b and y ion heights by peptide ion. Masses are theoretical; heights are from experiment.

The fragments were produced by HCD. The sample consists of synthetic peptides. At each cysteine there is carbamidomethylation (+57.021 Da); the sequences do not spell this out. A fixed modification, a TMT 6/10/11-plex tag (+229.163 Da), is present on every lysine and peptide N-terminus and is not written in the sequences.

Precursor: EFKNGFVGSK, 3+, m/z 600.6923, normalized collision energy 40
<359.213, 44> b1
<376.276, 45> y1
<432.273, 11> b3(2+)
<463.308, 17> y2
<489.295, 18> b4(2+)
<506.281, 30> b2
<517.805, 29> b5(2+)
<520.329, 78> y3
<591.340, 44> b6(2+)
<619.398, 42> y4
<640.874, 14> b7(2+)
<647.898, 12> y8(2+)
<669.385, 10> b8(2+)
<712.901, 7> b9(2+)
<721.432, 20> y9(2+)
<766.466, 14> y5
<823.488, 100> y6
<863.539, 2> b3
<937.530, 23> y7
<977.582, 5> b4
<1034.604, 7> b5
<1181.672, 11> b6

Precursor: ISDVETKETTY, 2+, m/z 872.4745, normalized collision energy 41
<343.254, 28> b1
<430.286, 10> b2
<545.313, 100> b3
<616.369, 9> b7(2+)
<644.382, 22> b4
<680.890, 11> b8(2+)
<731.414, 3> b9(2+)
<773.424, 34> b5
<870.477, 10> y5
<874.472, 11> b6
<971.525, 12> y6
<1100.567, 8> y7
<1199.636, 7> y8
<1401.695, 9> y10

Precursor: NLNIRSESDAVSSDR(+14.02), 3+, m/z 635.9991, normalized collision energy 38
<189.135, 100> y1
<304.162, 2> y2
<344.213, 19> b1
<391.194, 4> y3
<420.766, 15> b5(2+)
<457.297, 17> b2
<464.282, 3> b6(2+)
<478.226, 21> y4
<528.804, 9> b7(2+)
<571.340, 39> b3
<577.294, 13> y5
<629.833, 72> b9(2+)
<648.331, 52> y6
<665.352, 19> b10(2+)
<668.329, 2> y12(2+)
<684.424, 13> b4
<714.886, 9> b11(2+)
<725.350, 2> y13(2+)
<758.402, 5> b12(2+)
<763.358, 8> y7
<781.892, 4> y14(2+)
<801.918, 1> b13(2+)
<850.390, 16> y8
<859.431, 17> b14(2+)
<979.433, 5> y9
<1066.465, 12> y10

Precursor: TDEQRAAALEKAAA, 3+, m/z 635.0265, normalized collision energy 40
<161.092, 5> y2
<331.218, 18> b1
<430.227, 27> b5(2+)
<446.245, 100> b2
<465.746, 5> b6(2+)
<487.298, 9> y8(2+)
<501.264, 9> b7(2+)
<536.783, 14> b8(2+)
<575.287, 73> b3
<589.387, 32> y4
<593.325, 9> b9(2+)
<657.846, 32> b10(2+)
<664.896, 50> y11(2+)
<703.346, 18> b4
<718.430, 27> y5
<729.417, 36> y12(2+)
<786.931, 9> y13(2+)
<831.514, 27> y6
<902.551, 23> y7
<973.588, 14> y8
<1044.625, 14> y9
<1314.685, 5> b10

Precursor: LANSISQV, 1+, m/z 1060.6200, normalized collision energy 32
<246.145, 5> y2
<333.177, 7> y3
<343.254, 74> b1
<414.291, 58> b2
<528.334, 63> b3
<615.366, 100> b4
<728.450, 55> b5
<815.482, 29> b6
<943.541, 7> b7

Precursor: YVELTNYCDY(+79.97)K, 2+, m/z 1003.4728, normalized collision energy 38
<376.276, 40> y1
<393.234, 100> b1
<492.302, 55> b2
<619.305, 65> y2
<621.345, 100> b3
<734.429, 34> b4
<835.476, 22> b5
<894.363, 11> y4
<949.519, 19> b6
<1057.426, 14> y5
<1112.583, 11> b7
<1171.469, 10> y6
<1272.517, 14> y7
<1385.601, 4> y8
<1387.640, 14> b9
<1514.644, 4> y9
<1613.712, 6> y10

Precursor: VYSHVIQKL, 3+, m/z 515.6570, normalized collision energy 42
<329.239, 19> b1
<358.700, 43> b4(2+)
<408.234, 5> b5(2+)
<489.360, 27> y2
<492.302, 35> b2
<579.334, 100> b3
<617.418, 34> y3
<716.393, 23> b4
<730.502, 29> y4
<815.461, 3> b5
<829.571, 5> y5